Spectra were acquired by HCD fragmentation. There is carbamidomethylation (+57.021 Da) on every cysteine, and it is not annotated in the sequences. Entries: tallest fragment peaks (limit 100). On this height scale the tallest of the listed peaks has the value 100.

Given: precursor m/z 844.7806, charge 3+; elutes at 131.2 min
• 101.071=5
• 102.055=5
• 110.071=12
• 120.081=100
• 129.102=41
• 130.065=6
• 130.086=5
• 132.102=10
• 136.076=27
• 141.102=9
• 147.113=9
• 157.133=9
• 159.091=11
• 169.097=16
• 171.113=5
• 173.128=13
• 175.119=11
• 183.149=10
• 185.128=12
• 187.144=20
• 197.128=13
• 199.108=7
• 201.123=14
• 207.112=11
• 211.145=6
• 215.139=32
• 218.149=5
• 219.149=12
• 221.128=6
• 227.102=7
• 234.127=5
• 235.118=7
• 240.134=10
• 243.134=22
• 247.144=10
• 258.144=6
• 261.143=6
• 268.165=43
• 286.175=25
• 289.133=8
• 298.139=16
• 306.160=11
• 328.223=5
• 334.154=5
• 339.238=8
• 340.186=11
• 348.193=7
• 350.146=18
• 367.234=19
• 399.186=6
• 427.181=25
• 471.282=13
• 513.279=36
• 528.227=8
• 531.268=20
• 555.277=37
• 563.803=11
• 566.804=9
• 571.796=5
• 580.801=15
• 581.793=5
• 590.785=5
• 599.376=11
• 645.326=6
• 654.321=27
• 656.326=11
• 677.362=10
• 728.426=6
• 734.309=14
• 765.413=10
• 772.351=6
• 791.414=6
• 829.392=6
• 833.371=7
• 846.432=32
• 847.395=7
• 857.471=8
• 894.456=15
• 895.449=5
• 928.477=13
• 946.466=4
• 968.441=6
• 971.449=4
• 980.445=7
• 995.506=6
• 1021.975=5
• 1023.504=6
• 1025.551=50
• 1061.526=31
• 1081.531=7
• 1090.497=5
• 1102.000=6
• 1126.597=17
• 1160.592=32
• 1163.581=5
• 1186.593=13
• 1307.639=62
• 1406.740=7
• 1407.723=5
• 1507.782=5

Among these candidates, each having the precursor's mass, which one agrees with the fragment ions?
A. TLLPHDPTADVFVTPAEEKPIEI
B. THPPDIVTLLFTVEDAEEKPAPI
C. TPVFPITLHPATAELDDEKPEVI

A, peptide TLLPHDPTADVFVTPAEEKPIEI. Matched b and y ions by option: 17 for A, 1 for B and 3 for C.

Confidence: 99%
Peak labels: 102.055 -> imm E; 110.071 -> imm H; 120.081 -> imm F; 132.102 -> y1; 141.102 -> internal PA-CO; 169.097 -> internal PA; 171.113 -> internal PT-CO; 173.128 -> internal VT-CO; 183.149 -> internal LP-CO; 187.144 -> a2; 197.128 -> b2-H2O; 199.108 -> internal PT; 201.123 -> internal VT; 211.145 -> internal LP; 215.139 -> b2; 219.149 -> internal VF-CO; 235.118 -> internal PH; 240.134 -> internal EK-H2O; 243.134 -> y2-H2O; 247.144 -> internal VF; 258.144 -> internal EK; 261.143 -> y2; 298.139 -> internal PAE; 328.223 -> b3; 339.238 -> internal KPI; 340.186 -> internal PIE; 348.193 -> internal FVT; 350.146 -> internal PHD; 399.186 -> internal TPAE; 427.181 -> internal PAEE; 471.282 -> y4; 513.279 -> y9++; 531.268 -> b10++; 555.277 -> internal PAEEK; 563.803 -> y10++; 571.796 -> b11-H2O++; 580.801 -> b11++; 599.376 -> y5; 645.326 -> b12-H2O++; 677.362 -> b6; 1025.551 -> y9; 1061.526 -> b10; 1126.597 -> y10; 1160.592 -> b11; 1406.740 -> b13; 1507.782 -> b14